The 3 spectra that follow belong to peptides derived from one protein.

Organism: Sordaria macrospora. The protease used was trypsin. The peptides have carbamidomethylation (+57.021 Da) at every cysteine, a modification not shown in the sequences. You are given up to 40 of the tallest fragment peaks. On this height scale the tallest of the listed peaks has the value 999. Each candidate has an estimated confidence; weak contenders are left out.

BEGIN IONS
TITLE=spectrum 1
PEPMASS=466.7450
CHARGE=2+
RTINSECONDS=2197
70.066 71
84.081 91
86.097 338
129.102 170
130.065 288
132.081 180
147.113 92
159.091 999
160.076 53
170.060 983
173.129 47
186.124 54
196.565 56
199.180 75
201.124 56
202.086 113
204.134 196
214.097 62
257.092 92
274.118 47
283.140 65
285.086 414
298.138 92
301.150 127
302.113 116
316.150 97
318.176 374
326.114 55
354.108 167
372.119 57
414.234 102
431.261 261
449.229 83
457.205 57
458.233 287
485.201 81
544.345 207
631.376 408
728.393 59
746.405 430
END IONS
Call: WDSLLNGK, probability 99%
Ions assigned: [(147.113, "y1"), (204.134, "y2"), (318.176, "y3"), (431.261, "y4"), (544.345, "y5"), (631.376, "y6"), (746.405, "y7"), (302.113, "b2"), (129.102, "y1-H2O"), (186.124, "y2-H2O"), (301.150, "y3-NH3"), (414.234, "y4-NH3"), (728.393, "y7-H2O"), (274.118, "a2"), (458.233, "p-NH3²⁺"), (173.129, "int(SL-CO)"), (201.124, "int(SL)"), (298.138, "int(DSL-H2O)"), (316.150, "int(DSL)"), (84.081, "imm. K-NH3"), (86.097, "imm. L/I"), (159.091, "imm. W")]

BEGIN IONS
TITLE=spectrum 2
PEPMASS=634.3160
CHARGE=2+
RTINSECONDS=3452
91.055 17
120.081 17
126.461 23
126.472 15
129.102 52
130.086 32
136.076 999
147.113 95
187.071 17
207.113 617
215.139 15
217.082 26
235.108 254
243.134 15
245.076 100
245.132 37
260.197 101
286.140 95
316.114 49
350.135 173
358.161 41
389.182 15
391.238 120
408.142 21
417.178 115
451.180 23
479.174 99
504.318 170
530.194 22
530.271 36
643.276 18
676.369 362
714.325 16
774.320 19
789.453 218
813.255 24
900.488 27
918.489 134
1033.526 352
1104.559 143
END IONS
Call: YADEIGDIMIK, probability 99%
Ions assigned: [(147.113, "y1"), (260.197, "y2"), (391.238, "y3"), (504.318, "y4"), (676.369, "y6"), (789.453, "y7"), (918.489, "y8"), (1033.526, "y9"), (1104.559, "y10"), (235.108, "b2"), (350.135, "b3"), (479.174, "b4"), (129.102, "y1-H2O"), (130.086, "y1-NH3"), (900.488, "y8-H2O"), (207.113, "a2"), (451.180, "a4"), (187.071, "int(AD)"), (215.139, "int(EI-CO)"), (217.082, "int(DE-CO)"), (243.134, "int(EI)"), (245.076, "int(DE)"), (245.132, "int(IM)"), (286.140, "int(IGD)"), (316.114, "int(ADE)"), (358.161, "int(DEI)"), (417.178, "int(GDIM)"), (136.076, "imm. Y")]

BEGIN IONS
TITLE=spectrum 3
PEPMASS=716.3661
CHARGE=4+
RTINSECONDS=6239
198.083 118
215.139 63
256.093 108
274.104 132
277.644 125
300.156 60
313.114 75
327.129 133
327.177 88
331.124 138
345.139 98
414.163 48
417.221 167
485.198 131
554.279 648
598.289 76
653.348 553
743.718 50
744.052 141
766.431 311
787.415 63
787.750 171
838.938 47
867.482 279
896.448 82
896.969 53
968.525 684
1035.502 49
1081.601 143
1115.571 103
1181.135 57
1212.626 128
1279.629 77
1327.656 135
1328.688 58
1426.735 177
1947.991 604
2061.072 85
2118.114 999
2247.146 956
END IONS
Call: GTGDTAIEGLGVDHIVDMLTTLVHNQR, probability 99%
Ions assigned: [(417.221, "y3"), (554.279, "y4"), (277.644, "y4²⁺"), (653.348, "y5"), (327.177, "y5²⁺"), (766.431, "y6"), (867.482, "y7"), (968.525, "y8"), (1081.601, "y9"), (1327.656, "y11"), (1426.735, "y12"), (838.938, "y14²⁺"), (896.448, "y15²⁺"), (1947.991, "y17"), (2061.072, "y18"), (2118.114, "y19"), (2247.146, "y20"), (787.415, "y21³⁺"), (331.124, "b4"), (1115.571, "y20-NH3²⁺"), (313.114, "b4-H2O"), (414.163, "b5-H2O"), (485.198, "b6-H2O"), (598.289, "b7-H2O"), (215.139, "int(LT)"), (256.093, "int(TGD-H2O)"), (274.104, "int(TGD)"), (300.156, "int(IEG)"), (345.139, "int(GDTA)"), (787.750, "y21³⁺ 13C")]

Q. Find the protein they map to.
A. Gylcosyl hydrolase 115 C-terminal domain-containing protein (SMACR_06373, A0A8S8ZMS3).

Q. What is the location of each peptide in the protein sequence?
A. GTGDTAIEGLGVDHIVDMLTTLVHNQR (358-384), YADEIGDIMIK (540-550), WDSLLNGK (661-668).

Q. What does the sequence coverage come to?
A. 4% (46 of 1082 residues).